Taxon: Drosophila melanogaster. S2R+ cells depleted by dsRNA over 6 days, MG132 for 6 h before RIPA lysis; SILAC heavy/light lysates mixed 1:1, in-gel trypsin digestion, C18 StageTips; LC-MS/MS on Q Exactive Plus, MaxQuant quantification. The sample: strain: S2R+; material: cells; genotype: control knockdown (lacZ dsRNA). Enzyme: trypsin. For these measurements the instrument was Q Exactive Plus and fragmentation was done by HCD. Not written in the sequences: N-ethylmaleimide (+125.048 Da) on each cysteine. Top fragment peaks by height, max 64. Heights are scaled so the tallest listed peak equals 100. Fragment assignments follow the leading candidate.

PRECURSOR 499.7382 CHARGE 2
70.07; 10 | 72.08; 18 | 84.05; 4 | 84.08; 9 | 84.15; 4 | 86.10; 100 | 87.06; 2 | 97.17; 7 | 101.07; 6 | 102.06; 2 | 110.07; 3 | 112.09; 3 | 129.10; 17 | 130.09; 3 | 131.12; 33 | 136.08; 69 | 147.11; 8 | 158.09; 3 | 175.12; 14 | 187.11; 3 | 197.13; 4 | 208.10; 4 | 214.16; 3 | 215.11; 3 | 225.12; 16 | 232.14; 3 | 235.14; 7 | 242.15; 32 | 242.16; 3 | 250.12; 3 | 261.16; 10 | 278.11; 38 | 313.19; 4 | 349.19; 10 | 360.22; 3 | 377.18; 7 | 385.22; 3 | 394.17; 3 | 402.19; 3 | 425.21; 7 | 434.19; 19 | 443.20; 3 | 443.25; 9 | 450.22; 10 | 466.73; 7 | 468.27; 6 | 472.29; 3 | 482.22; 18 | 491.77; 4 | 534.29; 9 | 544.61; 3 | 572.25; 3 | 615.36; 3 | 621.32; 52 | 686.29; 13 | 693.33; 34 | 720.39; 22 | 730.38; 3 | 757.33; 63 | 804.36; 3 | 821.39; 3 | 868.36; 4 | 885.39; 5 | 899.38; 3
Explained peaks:
84.05	imm. Q-NH3
86.10	imm. L/I
87.06	imm. N
101.07	imm. Q
112.09	imm. R-NH3
136.08	imm. Y
158.09	y1-NH3
175.12	y1
214.16	a2
225.12	b2-NH3
242.15	b2
278.11	y4-NH3²⁺
313.19	b3
425.21	y3
434.19	y7-H2O²⁺
443.20	y7²⁺
572.25	y4
686.29	y5
693.33	y6-CH4SO
757.33	y6
821.39	y7-CH4SO
868.36	y7-NH3
885.39	y7
Best hit: LQANM[Oxidation]SYR
Reliability: very high, 99%
Modified residues: oxidation on M5
Monoisotopic mass: 997.4651 Da
Explained intensity: 57%
Backbone bonds with an ion: 6 of 7
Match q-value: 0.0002
Source protein: Nuclear pore complex protein Nup160 homolog (Nup160, Q9VKJ3)